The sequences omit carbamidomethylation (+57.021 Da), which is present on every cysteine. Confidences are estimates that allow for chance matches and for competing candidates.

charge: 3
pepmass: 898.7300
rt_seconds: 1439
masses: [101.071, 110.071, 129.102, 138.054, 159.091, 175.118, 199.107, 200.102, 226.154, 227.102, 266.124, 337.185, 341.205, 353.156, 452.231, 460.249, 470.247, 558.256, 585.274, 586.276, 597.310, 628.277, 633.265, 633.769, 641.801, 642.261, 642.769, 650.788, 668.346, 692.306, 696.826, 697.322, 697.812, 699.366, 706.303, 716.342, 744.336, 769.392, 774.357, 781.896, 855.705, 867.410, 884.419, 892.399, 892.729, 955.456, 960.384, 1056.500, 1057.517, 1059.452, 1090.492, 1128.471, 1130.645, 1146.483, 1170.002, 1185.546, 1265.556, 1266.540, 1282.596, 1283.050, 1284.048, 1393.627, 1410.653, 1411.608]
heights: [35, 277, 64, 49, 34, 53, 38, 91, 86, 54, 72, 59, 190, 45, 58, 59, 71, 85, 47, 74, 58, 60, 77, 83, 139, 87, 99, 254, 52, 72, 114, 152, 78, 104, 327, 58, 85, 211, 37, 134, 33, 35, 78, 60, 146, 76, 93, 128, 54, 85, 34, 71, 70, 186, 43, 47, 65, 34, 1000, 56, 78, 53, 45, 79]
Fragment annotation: 175.118: y1; 460.249: y4; 597.310: y5; 668.346: y6; 769.392: y7; 884.419: y8; 955.456: y9; 1056.500: y10; 1185.546: y11; 1282.596: y12; 641.801: y12(2+); 1410.653: y13; 774.357: y14(2+); 867.410: y16(2+); 1170.002: y21(2+); 1283.050: y23(2+); 855.705: y23(3+); 226.154: b2; 960.384: b8; 1059.452: b9; 1146.483: b10; 1411.608: b12; 706.303: b12(2+); 1393.627: y13-NH3; 696.826: y13-H2O(2+); 697.322: y13-NH3(2+); 337.185: b3-H2O; 1128.471: b10-H2O; 633.265: b11-H2O(2+); 892.399: precursor-H2O(3+); 892.729: precursor-NH3(3+); 199.107: int. PE-CO; 227.102: int. PE; 266.124: int. HQ; 353.156: int. SHQ; 101.071: immonium Q; 110.071: immonium H; 159.091: immonium W; 633.769: b11-H2O(2+) iso1
Leading candidate: KPECGSWDVSHQPETADTAHGVER as its M+1 isotope
Certainty: probable
Modifications: only the fixed ones; Share of listed intensity explained: 68%; Backbone bonds with an ion: 17 of 23; Protein match: Protein PRRC2B (PRRC2B, Q5JSZ5); Taxon: Homo sapiens; Precursor neutral mass: 2693.168 Da (M+1 peak)

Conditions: The sample derives from Homo sapiens. Sample conditions: strain: HEK293; material: cells; extract: total proteome; method: SILAC labelling; fraction: 09. The digestion used trypsin. Peptide fragmentation: HCD.